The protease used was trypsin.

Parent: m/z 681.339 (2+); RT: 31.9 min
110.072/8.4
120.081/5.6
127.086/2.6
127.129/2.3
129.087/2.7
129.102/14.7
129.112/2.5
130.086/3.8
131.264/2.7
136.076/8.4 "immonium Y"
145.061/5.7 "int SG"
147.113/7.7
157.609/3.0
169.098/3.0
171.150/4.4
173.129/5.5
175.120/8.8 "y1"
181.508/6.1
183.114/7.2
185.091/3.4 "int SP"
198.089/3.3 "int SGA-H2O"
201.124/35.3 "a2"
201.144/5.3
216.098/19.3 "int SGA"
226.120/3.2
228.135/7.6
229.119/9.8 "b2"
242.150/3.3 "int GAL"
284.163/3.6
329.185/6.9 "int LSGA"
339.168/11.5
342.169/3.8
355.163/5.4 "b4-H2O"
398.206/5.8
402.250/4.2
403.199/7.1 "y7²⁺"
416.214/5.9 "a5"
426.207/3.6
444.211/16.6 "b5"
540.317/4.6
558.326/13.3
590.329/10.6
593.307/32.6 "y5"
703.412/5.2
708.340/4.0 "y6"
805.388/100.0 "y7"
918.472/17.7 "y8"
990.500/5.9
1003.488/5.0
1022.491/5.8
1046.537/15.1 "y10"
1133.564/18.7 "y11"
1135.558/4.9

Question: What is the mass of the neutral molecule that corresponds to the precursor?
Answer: (m/z − 1.00728) × 2 = 1360.663 Da.

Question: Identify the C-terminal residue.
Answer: That is arginine (R).

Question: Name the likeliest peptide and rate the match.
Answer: DLSGALPDAYSPR
Estimated probability: 0.99